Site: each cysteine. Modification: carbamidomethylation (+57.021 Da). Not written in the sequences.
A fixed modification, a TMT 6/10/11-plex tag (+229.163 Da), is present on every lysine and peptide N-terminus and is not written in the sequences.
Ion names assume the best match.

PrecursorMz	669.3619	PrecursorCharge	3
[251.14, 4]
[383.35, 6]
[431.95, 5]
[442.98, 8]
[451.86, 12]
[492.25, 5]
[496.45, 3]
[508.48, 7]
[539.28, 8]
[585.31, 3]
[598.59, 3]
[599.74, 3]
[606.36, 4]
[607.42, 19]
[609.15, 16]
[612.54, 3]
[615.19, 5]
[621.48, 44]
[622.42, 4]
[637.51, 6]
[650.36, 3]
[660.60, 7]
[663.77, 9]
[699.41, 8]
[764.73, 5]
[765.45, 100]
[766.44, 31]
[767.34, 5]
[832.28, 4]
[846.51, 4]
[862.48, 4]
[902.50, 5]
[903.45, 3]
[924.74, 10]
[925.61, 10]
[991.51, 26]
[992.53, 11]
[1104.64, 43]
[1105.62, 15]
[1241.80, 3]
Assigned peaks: 539.28 (y2) | 765.45 (y4) | 902.50 (y5) | 451.86 (y5++) | 508.48 (y6++) | 832.28 (y12++) | 585.31 (b4) | 699.41 (b5) | 862.48 (b6) | 431.95 (b6++) | 991.51 (b7) | 496.45 (b7++) | 1104.64 (b8) | 1241.80 (b9) | 621.48 (b9++) | 609.15 (b12+++) | 650.36 (y3-H2O) | 663.77 (precursor-H2O+++) | 766.44 (y4 13C) | 903.45 (y5 13C) | 992.53 (b7 13C) | 1105.62 (b8 13C)
Matches:
1. LGGQNYELHPEKY (firm)
Modified residues: only the fixed ones
Intensity explained: 77%
Bonds covered: 9 of 12
Protein match: Cathepsin D (Ctsd, P24268)
Residues: 337-349
Organism: Rattus norvegicus
Precursor neutral mass: 2005.064 Da
Order taken from the database: G2-Q4, P10-E11

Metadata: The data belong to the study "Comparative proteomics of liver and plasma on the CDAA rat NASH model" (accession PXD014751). The sample originates from Rattus norvegicus. Recorded for this sample: strain: Han Wistar (RjHan:WI); time: 12 weeks on diet; diet: CDAA and CSAA animals mixed in one TMT plex. The digest was prepared with trypsin. Tandem mass spectra were obtained on Orbitrap Fusion Lumos by means of CID fragmentation. Expect fragment mass errors of up to 0.5 m/z.